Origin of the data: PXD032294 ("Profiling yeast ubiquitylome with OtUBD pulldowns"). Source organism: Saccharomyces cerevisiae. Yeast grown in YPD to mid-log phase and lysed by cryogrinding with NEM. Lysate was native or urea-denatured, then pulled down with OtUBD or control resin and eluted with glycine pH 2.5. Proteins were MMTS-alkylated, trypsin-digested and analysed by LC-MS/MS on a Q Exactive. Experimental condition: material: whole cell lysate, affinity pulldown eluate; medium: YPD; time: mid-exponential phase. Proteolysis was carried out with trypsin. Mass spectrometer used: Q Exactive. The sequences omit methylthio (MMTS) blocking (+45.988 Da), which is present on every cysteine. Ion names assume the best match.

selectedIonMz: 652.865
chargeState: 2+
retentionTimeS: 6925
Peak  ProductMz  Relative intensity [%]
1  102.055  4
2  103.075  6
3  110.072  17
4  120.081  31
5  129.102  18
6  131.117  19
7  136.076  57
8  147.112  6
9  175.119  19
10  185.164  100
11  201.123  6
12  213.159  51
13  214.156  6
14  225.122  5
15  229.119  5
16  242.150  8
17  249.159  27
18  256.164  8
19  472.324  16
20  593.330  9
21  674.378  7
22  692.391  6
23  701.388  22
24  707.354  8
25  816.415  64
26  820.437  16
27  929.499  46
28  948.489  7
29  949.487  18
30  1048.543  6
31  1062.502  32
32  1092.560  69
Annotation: y1 at 175.12; y4 at 472.32; y6 at 701.39; y7 at 816.42; y8 at 929.50; y9 at 1092.56; b2 at 213.16; a2 at 185.16; internal LD-CO at 201.12; internal LD at 229.12; Y immonium at 136.08
Rank 1: VIYLDNDAILR
Conf.: very high
Not ruled out: none found
Molecular formula: C59H97N15O18 | Cleavages seen: 6 of 10 | Protein match: Glucose N-acetyltransferase 1 (GNT1, Q12096) | Residues: 194-204 | Organism: Saccharomyces cerevisiae | Precursor neutral mass: 1303.715 Da | Residues whose order the peaks leave open: V1-I2, N6-D7, A8-L10